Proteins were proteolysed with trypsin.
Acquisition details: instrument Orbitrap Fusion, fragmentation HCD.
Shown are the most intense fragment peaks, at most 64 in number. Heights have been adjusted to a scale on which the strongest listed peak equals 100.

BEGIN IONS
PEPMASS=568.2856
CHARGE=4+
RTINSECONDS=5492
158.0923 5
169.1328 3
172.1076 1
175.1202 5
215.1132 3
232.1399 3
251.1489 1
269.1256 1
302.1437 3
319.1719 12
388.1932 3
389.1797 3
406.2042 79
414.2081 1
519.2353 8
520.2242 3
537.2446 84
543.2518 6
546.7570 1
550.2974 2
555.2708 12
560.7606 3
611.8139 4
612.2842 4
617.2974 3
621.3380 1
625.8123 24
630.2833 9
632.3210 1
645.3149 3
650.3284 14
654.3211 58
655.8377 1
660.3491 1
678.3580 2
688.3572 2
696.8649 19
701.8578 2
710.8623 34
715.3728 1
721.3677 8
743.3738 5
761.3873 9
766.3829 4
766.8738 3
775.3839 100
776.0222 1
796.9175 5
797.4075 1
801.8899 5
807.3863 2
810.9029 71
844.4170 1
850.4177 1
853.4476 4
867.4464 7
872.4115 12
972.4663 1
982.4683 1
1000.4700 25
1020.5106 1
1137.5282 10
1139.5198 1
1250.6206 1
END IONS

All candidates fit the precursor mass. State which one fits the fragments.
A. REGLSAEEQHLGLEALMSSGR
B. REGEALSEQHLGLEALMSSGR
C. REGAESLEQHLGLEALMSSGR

Option C, REGAESLEQHLGLEALMSSGR. The matched b and y ions number 21 for A, 22 for B and 24 for C.

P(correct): 99%
Peak assignments: 175.12: y_1; 232.14: y_2; 319.17: y_3; 406.20: y_4; 537.24: y_5; 269.13: y_5²⁺; 650.33: y_6; 721.37: y_7; 850.42: y_8; 1020.51: y_10; 414.21: b_4; 543.25: b_5; 630.28: b_6; 743.37: b_7; 872.41: b_8; 1000.47: b_9; 1137.53: b_10; 1250.62: b_11; 625.81: b_11²⁺; 654.32: b_12²⁺; 710.86: b_13²⁺; 775.38: b_14²⁺; 810.90: b_15²⁺; 867.45: b_16²⁺; 158.09: y_1-NH3; 215.11: y_2-NH3; 302.14: y_3-NH3; 388.19: y_4-H2O; 389.18: y_4-NH3; 519.24: y_5-H2O; 520.22: y_5-NH3; 632.32: y_6-H2O; 982.47: b_9-H2O; 560.76: b_10-NH3²⁺; 617.30: b_11-NH3²⁺; 645.31: b_12-H2O²⁺; 701.86: b_13-H2O²⁺; 766.38: b_14-H2O²⁺; 766.87: b_14-NH3²⁺; 801.89: b_15-H2O²⁺; 715.37: a_7; 844.42: a_8; 251.15: internal-HL